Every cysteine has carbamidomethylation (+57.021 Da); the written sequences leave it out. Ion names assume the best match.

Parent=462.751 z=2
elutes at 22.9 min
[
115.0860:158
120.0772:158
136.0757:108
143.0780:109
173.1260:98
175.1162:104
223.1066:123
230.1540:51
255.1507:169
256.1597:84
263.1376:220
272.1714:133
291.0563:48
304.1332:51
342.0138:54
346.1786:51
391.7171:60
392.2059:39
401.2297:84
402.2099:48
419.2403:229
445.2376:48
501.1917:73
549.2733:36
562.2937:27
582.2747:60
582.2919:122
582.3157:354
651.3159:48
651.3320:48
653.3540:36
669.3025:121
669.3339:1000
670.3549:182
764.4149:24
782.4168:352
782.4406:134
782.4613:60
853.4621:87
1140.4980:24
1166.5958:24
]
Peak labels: 175.1162 y1 +R | 272.1714 y2 +P | 419.2403 y3 +F | 582.2919 y4 +Y | 669.3339 y5 +S | 782.4168 y6 +L | 391.7171 y6^2 | 853.4621 y7 +A | 401.2297 y3-H2O | 402.2099 y3-NH3 | 651.3320 y5-H2O | 764.4149 y6-H2O | 115.0860 a2 | 136.0757 Imm-Y
Best candidate: AALSYFPR
Posterior probability: 99%
Modifications: none | Theoretical neutral mass: 923.4865 Da | Explained intensity: 51% | Backbone bonds with an ion: 7 of 7 | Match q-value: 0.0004 | Protein match: Olfactomedin-like protein 3 (Olfml3, Q8BK62) | Organism: Mus musculus | Precursor neutral mass: 923.487 Da | Residues whose order the peaks leave open: none

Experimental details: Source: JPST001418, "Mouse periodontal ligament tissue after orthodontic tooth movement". Species sampled: Mus musculus. Experimental condition: strain: C57BL/6J; material: periodontal ligament, mesial side (compression); treatment: none (contralateral control molar); time: 14 days. The digestion used trypsin. MS/MS acquired on TripleTOF 5600.